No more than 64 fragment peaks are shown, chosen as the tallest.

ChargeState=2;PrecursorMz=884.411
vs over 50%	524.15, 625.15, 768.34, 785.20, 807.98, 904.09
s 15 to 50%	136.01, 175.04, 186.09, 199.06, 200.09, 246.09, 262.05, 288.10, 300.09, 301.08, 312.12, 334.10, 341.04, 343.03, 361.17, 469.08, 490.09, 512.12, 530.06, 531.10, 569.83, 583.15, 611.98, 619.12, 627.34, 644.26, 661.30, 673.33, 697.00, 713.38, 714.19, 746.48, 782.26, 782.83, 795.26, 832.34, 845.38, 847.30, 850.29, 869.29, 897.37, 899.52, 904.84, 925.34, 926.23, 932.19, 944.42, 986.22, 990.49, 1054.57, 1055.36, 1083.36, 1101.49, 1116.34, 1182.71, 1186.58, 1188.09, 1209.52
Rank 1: ESFTTFWSEEYLTK (prob. 0.90)
Intensity explained: 16%
Organism: Trichodesmium erythraeum
Order not fixed by the main ion series: E1-F6, L12-K14
Matched peaks: 136.01 (immonium Y), 199.06 (b2-H2O), 343.03 (y3-H2O), 361.17 (y3), 524.15 (y4), 782.26 (y6), 869.29 (y7), 986.22 (b8), 1055.36 (y8)

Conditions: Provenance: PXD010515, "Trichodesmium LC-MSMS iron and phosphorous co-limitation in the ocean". Taxonomy: Trichodesmium erythraeum IMS101. Proteins were digested with trypsin. The data come from Orbitrap Fusion. Fragment masses are of low resolution, good to about 0.5 m/z.